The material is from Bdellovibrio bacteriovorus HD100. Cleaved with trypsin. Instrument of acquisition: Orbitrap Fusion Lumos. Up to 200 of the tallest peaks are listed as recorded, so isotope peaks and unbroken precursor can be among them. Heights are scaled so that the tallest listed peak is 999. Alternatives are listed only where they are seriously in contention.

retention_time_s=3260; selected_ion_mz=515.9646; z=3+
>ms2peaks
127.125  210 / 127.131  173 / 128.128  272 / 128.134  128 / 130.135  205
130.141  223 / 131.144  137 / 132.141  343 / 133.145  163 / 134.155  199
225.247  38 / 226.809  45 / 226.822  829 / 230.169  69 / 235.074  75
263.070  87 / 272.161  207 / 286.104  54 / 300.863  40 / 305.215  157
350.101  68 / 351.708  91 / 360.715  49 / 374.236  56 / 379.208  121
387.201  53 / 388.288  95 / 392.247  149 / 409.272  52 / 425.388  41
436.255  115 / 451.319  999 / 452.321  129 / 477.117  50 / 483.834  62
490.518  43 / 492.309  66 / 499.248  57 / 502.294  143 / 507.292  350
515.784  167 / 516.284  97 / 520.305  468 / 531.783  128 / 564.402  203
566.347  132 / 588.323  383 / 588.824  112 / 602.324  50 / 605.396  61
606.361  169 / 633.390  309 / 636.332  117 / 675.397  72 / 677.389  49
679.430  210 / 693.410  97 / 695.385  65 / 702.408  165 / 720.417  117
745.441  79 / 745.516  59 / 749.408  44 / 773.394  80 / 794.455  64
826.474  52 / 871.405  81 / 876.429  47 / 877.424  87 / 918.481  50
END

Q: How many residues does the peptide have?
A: 8 amino acid residues.

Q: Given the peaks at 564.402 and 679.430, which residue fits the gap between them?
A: Difference 115.028, in line with aspartate (D) (residue mass 115.027).

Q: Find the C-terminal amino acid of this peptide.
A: Lysine, i.e. K.

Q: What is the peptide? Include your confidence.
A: [TMTpro]-SQLSM[Oxidation]DLK[TMTpro], probability 99%

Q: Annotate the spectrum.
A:
m/z 127.125: tag reporter
m/z 127.131: tag reporter
m/z 128.128: tag reporter
m/z 128.134: tag reporter
m/z 130.135: tag reporter
m/z 130.141: tag reporter
m/z 131.144: tag reporter
m/z 132.141: tag reporter
m/z 133.145: tag reporter
m/z 134.155: tag reporter
m/z 305.215: intact tag
m/z 350.101: internal SM[Oxidation]D
m/z 392.247: b1
m/z 451.319: y1
m/z 452.321: y1 isotope
m/z 492.309: a2
m/z 502.294: b2-H2O
m/z 520.305: b2
m/z 564.402: y2
m/z 605.396: a3
m/z 633.390: b3
m/z 679.430: y3
m/z 702.408: b4-H2O
m/z 720.417: b4
m/z 826.474: y4
m/z 918.481: b6-CH4SO

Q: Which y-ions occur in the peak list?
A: y1, y2, y3 and y4.